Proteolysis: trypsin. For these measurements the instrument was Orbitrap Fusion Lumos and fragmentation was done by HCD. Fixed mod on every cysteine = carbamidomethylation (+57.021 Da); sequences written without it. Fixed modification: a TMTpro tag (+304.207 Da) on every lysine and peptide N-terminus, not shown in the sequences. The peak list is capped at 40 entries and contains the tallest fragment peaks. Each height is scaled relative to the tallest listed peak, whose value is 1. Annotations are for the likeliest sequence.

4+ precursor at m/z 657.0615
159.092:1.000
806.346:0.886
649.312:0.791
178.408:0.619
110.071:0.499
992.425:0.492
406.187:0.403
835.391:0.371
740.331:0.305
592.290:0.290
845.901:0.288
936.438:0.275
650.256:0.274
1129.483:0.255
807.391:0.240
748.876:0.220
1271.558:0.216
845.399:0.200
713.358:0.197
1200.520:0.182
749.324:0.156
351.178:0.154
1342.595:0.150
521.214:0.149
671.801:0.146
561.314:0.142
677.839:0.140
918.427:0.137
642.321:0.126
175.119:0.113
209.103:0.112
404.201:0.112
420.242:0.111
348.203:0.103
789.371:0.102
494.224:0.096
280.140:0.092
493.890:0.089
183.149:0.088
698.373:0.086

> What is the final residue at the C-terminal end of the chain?
Arginine (R).

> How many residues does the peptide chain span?
The peptide has 21 residues.

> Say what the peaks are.
175.119 (y1 +R), 406.187 (y3 +AC), 521.214 (y4 +D), 650.256 (y5 +E), 749.324 (y6 +V), 806.346 (y7 +G), 992.425 (y8 +W), 1129.483 (y9 +H), 1200.520 (y10 +A), 1271.558 (y11 +A), 1342.595 (y12 +A), 671.801 (y12^2+), 740.331 (y13^2+ +H), 493.890 (y13^3+), 845.399 (y15^2+ +PL), 420.242 (b1 +D), 592.290 (b3 +GD), 649.312 (b4 +G), 835.391 (b5 +W), 936.438 (b6 +T), 642.321 (b9^2+ +PLH), 677.839 (b10^2+ +A), 713.358 (b11^2+ +A), 748.876 (b12^2+ +A), 918.427 (b6-18), 807.391 (a5), 209.103 (HA internal), 280.140 (HAA internal), 348.203 (PLH internal), 351.178 (HAAA internal), 561.314 (PLHAAA internal), 110.071 (imm H), 159.092 (imm W), 494.224 (y13^3+ isotope), 845.901 (y15^2+ isotope)

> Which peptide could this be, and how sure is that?
* DGDGWTPLHAAAHWGVEDACR - confident

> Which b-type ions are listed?
b1, b3, b4, b5, b6, b9, b10, b11 and b12.

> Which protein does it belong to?
Protein phosphatase 1 regulatory subunit 12C (PPP1R12C, Q9BZL4), residues 257 to 277.

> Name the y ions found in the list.
y1, y3, y4, y5, y6, y7, y8, y9, y10, y11, y12, y13 and y15.